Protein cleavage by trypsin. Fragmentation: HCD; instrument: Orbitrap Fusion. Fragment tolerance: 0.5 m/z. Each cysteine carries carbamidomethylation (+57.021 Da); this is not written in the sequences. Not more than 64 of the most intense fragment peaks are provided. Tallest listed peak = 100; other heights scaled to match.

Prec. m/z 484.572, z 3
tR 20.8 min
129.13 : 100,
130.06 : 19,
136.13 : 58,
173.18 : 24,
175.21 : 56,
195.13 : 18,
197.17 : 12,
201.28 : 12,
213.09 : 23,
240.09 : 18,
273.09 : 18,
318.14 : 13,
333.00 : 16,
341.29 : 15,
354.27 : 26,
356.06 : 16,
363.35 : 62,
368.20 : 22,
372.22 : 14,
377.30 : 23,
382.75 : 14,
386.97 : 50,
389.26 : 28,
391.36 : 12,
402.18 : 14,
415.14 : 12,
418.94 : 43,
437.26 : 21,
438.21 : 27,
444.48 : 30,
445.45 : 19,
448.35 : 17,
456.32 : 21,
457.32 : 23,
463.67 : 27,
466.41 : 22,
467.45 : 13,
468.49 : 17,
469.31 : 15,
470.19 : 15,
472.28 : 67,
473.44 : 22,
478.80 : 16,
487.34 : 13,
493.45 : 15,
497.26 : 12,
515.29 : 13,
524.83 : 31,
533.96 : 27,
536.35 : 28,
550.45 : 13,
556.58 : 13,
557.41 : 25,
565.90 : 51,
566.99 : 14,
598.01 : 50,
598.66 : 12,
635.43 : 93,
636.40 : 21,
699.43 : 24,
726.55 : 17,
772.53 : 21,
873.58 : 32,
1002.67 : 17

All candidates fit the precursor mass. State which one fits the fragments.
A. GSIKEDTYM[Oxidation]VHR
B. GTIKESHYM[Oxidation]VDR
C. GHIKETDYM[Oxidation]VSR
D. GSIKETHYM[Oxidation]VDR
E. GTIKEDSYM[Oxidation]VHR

Answer: D
In terms of matched b and y ions, the counts are 5 for A, 7 for B, 5 for C, 11 for D and 1 for E.

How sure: 0.99
Peak labels: 175.21 (y1); 389.26 (y3); 536.35 (y4); 699.43 (y5); 418.94 (y6^2); 533.96 (y8^2); 598.01 (y9^2); 515.29 (b5); 377.30 (b7^2); 372.22 (y3-NH3); 497.26 (b5-H2O); 478.80 (precursor-H2O^3); 136.13 (imm(Y))